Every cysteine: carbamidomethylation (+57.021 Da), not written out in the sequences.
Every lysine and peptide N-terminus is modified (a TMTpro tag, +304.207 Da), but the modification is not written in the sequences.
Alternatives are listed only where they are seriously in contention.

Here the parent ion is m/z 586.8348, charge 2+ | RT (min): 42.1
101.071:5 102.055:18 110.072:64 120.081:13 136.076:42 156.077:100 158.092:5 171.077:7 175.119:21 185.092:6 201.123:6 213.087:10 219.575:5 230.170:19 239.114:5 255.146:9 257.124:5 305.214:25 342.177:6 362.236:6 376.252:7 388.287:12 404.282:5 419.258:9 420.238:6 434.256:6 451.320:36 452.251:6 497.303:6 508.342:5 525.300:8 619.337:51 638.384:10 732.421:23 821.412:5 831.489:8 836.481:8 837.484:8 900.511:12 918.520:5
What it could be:
* AGADIVSVH - 99%
Modified residues: only the fixed ones
Precursor mass error: +2.4 ppm
Bond coverage: 6 of 8
Neutral mass: 1171.655 Da
Cleavage: one end was not made by the enzyme
Residues the ladder does not order: G2-D4
Interpreted peaks: 156.077 -> y1, 255.146 -> y2, 342.177 -> y3, 376.252 -> b1, 619.337 -> b4, 732.421 -> b5, 831.489 -> b6, 918.520 -> b7, 900.511 -> b7-H2O, 110.072 -> immonium H, 305.214 -> tag ion

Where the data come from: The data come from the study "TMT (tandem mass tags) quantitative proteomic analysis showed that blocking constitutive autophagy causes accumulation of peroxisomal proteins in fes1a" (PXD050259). The material is from Arabidopsis thaliana. Sample conditions: material: seedlings; medium: MS solid medium. Peptides were generated by digestion with trypsin. Instrument and fragmentation method: Q Exactive HF, HCD.